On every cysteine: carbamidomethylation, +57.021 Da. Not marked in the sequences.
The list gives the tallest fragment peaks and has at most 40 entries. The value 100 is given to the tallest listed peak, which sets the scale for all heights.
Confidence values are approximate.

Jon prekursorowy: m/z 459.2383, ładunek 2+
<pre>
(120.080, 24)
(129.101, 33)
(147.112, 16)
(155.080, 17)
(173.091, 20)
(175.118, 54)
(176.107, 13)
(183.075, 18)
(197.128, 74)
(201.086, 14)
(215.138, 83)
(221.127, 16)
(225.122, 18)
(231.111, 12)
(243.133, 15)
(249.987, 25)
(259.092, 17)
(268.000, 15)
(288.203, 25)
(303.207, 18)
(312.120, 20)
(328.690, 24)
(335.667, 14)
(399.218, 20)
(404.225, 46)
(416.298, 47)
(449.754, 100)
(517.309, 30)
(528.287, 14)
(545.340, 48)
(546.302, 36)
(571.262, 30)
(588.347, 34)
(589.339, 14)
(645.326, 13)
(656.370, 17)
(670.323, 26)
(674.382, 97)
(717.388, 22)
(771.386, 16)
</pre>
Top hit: EAEALTQR
Certainty: 99%
Chemical formula: C37H64N12O15 | Error: +0.7 ppm | Share of listed intensity explained: 22% | Bond coverage: 5 of 7 | Protein match: Myosin-14 (MYH14, Q7Z406) | Residues: 1417-1424 | Species: Homo sapiens
Marked peaks: y1 (175.12), y3 (404.23), y4 (517.31), y5 (588.35), y6 (717.39), b2 (201.09), b2-H2O (183.08), b3-H2O (312.12), a2 (173.09)

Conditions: Source species: Homo sapiens. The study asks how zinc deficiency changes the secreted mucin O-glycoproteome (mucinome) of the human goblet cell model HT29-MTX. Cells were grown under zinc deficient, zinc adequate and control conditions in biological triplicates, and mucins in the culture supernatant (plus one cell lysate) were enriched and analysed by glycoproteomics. The enzyme used for digestion was trypsin. Instrument used: Orbitrap Eclipse. Fragmentation used: HCD.